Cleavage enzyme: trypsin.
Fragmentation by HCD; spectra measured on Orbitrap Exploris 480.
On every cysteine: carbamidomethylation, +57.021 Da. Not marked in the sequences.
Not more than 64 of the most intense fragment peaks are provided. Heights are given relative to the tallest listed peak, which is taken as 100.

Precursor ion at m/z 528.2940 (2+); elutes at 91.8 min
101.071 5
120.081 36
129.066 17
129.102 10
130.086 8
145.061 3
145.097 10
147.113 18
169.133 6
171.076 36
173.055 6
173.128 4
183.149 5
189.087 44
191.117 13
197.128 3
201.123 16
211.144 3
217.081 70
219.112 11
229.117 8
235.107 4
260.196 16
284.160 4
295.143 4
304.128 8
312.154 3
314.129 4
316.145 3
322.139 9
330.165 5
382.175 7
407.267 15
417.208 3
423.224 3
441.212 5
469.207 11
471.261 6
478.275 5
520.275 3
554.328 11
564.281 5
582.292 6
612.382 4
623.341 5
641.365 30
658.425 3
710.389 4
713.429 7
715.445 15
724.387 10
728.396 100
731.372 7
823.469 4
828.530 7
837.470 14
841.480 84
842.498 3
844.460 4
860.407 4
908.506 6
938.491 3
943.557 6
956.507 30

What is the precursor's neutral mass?
A neutral mass of 1054.573 Da follows from (m/z − 1.00728) × 2.

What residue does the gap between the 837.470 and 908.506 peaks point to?
The step is 71.036; alanine (A) has residue mass 71.037 and matches it.

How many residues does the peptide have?
Residues: 9.

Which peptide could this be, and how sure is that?
FALTSLFEK, almost certain

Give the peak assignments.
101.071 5 none
120.081 36 imm(F)
129.066 17 none
129.102 10 y1-H2O
130.086 8 y1-NH3
145.061 3 none
145.097 10 none
147.113 18 y1
169.133 6 none
171.076 36 none
173.055 6 none
173.128 4 none
183.149 5 none
189.087 44 none
191.117 13 a2
197.128 3 none
201.123 16 none
211.144 3 none
217.081 70 none
219.112 11 b2
229.117 8 none
235.107 4 none
260.196 16 none
284.160 4 none
295.143 4 none
304.128 8 none
312.154 3 none
314.129 4 none
316.145 3 none
322.139 9 none
330.165 5 none
382.175 7 none
407.267 15 none
417.208 3 none
423.224 3 y3
441.212 5 none
469.207 11 none
471.261 6 none
478.275 5 none
520.275 3 b5
554.328 11 none
564.281 5 none
582.292 6 none
612.382 4 none
623.341 5 y5
641.365 30 none
658.425 3 none
710.389 4 none
713.429 7 none
715.445 15 none
724.387 10 y6
728.396 100 none
731.372 7 none
823.469 4 none
828.530 7 none
837.470 14 y7
841.480 84 none
842.498 3 none
844.460 4 none
860.407 4 none
908.506 6 y8
938.491 3 none
943.557 6 none
956.507 30 none
Likely interfering peptide: TDLSSFFLK (2+, m/z 529.28): b2 217.08, y2 260.20, b3 330.17, y3 407.27, y4 554.33, y5 641.37, y6 728.40, y7 841.48, y8 956.51